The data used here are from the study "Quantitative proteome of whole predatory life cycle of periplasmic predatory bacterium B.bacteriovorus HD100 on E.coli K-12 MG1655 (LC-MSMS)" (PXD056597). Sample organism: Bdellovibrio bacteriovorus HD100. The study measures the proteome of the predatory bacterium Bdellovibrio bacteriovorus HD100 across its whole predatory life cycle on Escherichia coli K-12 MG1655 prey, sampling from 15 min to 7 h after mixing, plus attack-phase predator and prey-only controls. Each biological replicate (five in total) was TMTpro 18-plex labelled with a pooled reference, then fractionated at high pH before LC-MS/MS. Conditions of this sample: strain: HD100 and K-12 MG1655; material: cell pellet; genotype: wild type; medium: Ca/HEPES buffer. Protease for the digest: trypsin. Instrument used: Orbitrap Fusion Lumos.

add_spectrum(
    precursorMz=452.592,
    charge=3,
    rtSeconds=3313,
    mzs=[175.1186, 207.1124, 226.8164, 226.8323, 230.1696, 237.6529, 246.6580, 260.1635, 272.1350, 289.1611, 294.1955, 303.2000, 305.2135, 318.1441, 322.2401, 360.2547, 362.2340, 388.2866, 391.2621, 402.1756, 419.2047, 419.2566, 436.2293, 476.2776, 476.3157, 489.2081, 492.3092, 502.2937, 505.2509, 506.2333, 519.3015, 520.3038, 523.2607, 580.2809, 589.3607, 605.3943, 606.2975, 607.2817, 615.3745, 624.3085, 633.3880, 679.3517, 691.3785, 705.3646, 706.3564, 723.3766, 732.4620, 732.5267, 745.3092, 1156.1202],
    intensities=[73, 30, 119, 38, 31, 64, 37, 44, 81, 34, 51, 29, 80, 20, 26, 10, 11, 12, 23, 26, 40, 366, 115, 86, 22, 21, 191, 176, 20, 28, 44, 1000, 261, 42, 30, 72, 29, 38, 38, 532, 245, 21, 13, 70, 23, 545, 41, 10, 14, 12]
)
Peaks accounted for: y(1) 175.1186 | y(2) 289.1611 | y(3) 436.2293 | y(4) 523.2607 | y(5) 624.3085 | y(6) 723.3766 | b(1) 419.2566 | b(2) 520.3038 | b(3) 633.3880 | b(4) 732.4620 | y(2)-NH3 272.1350 | y(3)-NH3 419.2047 | y(4)-H2O 505.2509 | y(4)-NH3 506.2333 | y(5)-H2O 606.2975 | y(5)-NH3 607.2817 | y(6)-H2O 705.3646 | y(6)-NH3 706.3564 | b(2)-H2O 502.2937 | b(3)-H2O 615.3745 | a(1) 391.2621 | a(2) 492.3092 | a(3) 605.3943 | whole tag 305.2135
Sequence: (tmtpro)-NTIVTSFNR
Chance of being right: 99%
Other possibilities: none in contention
Formula: C53[13C]7H99N15[15N]2O18
Matched intensity: 83%
Observed mass: 1354.754 Da
Stretches of unproven order: none